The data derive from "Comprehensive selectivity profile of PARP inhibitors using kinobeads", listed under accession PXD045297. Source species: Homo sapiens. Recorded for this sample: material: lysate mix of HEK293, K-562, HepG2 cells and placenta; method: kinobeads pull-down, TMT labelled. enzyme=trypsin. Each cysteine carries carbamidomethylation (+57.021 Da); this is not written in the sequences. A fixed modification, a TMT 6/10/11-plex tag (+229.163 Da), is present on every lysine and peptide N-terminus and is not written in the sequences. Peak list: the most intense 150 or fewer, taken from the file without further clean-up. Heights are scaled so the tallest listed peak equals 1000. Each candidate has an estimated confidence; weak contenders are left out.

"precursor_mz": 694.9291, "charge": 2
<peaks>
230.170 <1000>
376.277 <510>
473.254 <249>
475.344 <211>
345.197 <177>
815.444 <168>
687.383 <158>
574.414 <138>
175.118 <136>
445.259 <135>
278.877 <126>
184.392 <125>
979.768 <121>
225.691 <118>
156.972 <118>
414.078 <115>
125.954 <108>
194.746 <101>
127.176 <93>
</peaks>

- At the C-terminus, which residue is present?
  That is lysine (K).

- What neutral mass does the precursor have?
  That works out to 1387.844 Da: (m/z − 1.00728) × 2.

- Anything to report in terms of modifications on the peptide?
  No reportable modification.

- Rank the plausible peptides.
  DQLTQVVK, probability 0.99

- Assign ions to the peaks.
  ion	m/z
cleaved tag	230.170
b1	345.197
y1	376.277
a2	445.259
b2	473.254
y2	475.344
y3	574.414
b4	687.383
b5	815.444